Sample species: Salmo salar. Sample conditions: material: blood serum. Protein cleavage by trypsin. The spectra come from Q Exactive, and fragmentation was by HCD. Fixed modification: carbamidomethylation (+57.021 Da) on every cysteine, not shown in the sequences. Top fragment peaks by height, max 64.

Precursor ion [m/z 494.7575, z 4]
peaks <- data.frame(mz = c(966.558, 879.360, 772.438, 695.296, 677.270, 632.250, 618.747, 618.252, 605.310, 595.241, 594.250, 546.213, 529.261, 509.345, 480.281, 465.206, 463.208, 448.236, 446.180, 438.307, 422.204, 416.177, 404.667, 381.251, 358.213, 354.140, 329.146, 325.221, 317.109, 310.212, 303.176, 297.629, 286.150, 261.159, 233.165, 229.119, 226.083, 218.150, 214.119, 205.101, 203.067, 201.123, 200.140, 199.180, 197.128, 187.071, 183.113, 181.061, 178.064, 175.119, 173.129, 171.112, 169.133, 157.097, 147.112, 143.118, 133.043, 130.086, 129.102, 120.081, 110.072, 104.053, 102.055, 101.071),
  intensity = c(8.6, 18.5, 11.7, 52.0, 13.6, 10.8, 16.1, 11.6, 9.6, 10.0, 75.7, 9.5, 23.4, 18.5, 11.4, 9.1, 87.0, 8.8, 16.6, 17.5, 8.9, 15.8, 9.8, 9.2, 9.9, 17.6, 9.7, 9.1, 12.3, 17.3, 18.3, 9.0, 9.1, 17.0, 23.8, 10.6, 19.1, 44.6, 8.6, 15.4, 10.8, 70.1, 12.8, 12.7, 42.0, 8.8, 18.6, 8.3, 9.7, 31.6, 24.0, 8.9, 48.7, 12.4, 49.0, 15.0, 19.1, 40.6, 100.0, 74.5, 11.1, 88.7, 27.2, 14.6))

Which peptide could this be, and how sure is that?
{"LSDNVLKPVIAMTMCQR": 0.99}

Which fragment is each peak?
y1 +R 175.119; y2 +Q 303.176; y3 +C 463.208; y4 +M 594.250; y4++ 297.629; y5 +T 695.296; b2 +LS 201.123; b5 +DNV 529.261; b9 966.558; y2-NH3 286.150; y3-NH3 446.180; y6-H2O++ 404.667; y7-H2O 879.360; b2-H2O 183.113; a2 173.129; internal PVI 310.212; internal SDN 317.109; internal KPV 325.221; internal DNV 329.146; internal PVIA 381.251; internal SDNV 416.177; internal VLKP 438.307; imm. Q 101.071; imm. M 104.053; imm. C(cam) 133.043

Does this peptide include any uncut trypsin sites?
None present.

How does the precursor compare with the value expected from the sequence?
Theoretical m/z 494.7586; mass error -2.2 ppm.

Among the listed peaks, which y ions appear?
y1, y2, y3, y4 and y5.

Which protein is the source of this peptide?
Pentraxin family member (CRP, B5X672), residues 46 to 62.